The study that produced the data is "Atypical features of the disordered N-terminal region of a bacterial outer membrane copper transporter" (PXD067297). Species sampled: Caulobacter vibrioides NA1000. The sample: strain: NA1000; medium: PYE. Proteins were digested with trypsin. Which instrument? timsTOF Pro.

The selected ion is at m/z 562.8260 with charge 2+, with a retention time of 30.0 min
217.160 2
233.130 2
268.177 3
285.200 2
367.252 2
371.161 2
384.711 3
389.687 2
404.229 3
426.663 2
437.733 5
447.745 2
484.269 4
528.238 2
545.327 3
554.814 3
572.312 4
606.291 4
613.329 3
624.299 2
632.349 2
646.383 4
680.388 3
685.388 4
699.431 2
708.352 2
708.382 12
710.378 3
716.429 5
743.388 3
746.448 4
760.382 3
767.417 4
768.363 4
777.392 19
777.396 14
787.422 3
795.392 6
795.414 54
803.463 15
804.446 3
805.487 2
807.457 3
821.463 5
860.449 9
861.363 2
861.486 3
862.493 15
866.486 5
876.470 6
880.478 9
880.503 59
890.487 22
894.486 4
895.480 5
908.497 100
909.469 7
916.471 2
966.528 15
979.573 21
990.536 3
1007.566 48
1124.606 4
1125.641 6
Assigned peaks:
b2+ +KR	285.20
b5+ +PYY	708.38
b6+ +S	795.41
b7+ +I	908.50
b8+ +V	1007.57
b2-NH3+	268.18
b6-H2O+	777.40
b7-H2O+	890.49
b8-NH3+	990.54
a5+	680.39
a6+	767.42
a7+	880.50
a8+	979.57
int(PYYSI)	624.30
ID: KRPYYSIVV
Estimated confidence: 99%
Modified residues: none; Precursor error: -1.4 ppm; Explained intensity: 60%; Cleavages seen: 5 of 8; Taxon: Caulobacter vibrioides